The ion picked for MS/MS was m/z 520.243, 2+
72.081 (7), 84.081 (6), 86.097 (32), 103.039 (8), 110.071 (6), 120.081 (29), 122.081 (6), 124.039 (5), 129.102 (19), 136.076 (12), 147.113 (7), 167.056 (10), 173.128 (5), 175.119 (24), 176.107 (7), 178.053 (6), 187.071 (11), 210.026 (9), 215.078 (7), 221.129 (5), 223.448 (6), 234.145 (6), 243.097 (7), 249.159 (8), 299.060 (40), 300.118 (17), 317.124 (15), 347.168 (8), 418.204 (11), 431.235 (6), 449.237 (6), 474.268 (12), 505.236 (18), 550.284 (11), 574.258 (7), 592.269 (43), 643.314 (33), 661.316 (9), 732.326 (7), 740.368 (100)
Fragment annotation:
- y1+ +K, 147.113
- y2+ +S, 234.145
- y5+ +GSA, 449.237
- y6+ +T, 550.284
- b2+ +(+43.01)-NG, 215.078
- y1-H2O+, 129.102
- y7-NH3+, 661.316
- imm(K-NH3), 84.081
- imm(F), 120.081
Rank 1: (+43.01)-NGFQTGSASK
Confidence: very low
Not ruled out: none close

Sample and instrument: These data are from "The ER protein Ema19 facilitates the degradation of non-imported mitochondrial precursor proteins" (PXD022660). Species listed for the study: Chlamydomonas reinhardtii and Saccharomyces cerevisiae. Sample details: material: cell lysate; medium: full medium with 2% glucose; extract: GFP-Trap co-immunoprecipitation, on-bead tryptic digest. Digestion protease: trypsin. Data were collected on Q Exactive HF. The peak lists were processed by MaxQuant, which moves fragments of known charge to their 1+ m/z.